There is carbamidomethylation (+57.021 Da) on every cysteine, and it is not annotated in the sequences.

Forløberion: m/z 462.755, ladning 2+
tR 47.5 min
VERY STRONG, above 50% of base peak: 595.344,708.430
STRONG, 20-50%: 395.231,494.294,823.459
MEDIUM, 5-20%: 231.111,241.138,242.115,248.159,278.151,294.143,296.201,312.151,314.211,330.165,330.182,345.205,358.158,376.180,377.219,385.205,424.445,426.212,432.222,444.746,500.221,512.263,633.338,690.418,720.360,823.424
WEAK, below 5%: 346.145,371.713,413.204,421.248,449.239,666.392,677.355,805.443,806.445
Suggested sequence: TDLTVFTK
Est. probability: 0.99
Alternatives: none
Modifications: none; Chemical formula: C42H69N9O14; Calculated mass: 923.4964 Da; Bonds covered: 6 of 7; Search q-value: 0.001; From protein: TonB-linked outer membrane protein, SusC/RagA family (SAMN05444388_11091, A0A1M5SQC9); Protein's organism: Flavobacterium johnsoniae; Termini: one end was not made by the enzyme; Stretches of unproven order: T7-K8
What each peak is:
y5	595.344
y6	708.430
y7	823.459
y4	494.294
y3	395.231
y2	248.159
b3-H2O	312.151
b3	330.165
b5-H2O	512.263
y3-H2O	377.219
y6-H2O	690.418
int(TVFT)	449.239
b4-H2O	413.204
y7-H2O	805.443
y7-NH3	806.445
b6	677.355

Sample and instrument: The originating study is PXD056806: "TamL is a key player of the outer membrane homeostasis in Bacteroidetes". Material from Flavobacterium johnsoniae was analysed. The sample: medium: CYE medium. Enzyme: trypsin. The instrument used was timsTOF Pro.